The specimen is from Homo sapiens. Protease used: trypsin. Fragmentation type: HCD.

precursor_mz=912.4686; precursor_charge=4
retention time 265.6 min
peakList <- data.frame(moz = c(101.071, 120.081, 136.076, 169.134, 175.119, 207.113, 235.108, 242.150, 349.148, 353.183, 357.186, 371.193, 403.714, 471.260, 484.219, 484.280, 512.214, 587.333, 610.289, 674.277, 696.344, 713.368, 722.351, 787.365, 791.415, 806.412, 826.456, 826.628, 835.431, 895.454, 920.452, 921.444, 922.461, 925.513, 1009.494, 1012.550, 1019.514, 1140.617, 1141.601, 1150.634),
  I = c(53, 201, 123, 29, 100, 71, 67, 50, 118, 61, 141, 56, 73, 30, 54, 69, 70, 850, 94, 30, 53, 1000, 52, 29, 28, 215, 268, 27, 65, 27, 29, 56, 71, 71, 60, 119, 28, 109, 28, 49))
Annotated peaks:
m/z 175.12: y1
m/z 713.37: y6
m/z 357.19: y6²⁺
m/z 826.46: y7
m/z 925.51: y8
m/z 1012.55: y9
m/z 1140.62: y10
m/z 235.11: b2
m/z 349.15: b3
m/z 512.21: b4
m/z 722.35: b6
m/z 835.43: b7
m/z 922.46: b8
m/z 1009.49: b9
m/z 696.34: y6-NH3
m/z 207.11: a2
m/z 484.22: a4
m/z 242.15: IQ internal
m/z 353.18: EIQ-H2O internal
m/z 371.19: EIQ internal
m/z 674.28: PGDQFE internal
m/z 101.07: Imm-Q
m/z 120.08: Imm-F
m/z 136.08: Imm-Y
Best candidate: SFNYPLLSSPGDQFEIQLTQQLQSVIPNNNVR (0.90)
Modified residues: none; Formula: C162H252N44O52; Calculated mass: 3645.8427 Da; Mass error: +0.7 ppm; Cleavages seen: 13 of 31; Neutral mass: 3645.845 Da; Order taken from the database: S1-F2, P5-L6, P10-L22, P27-V31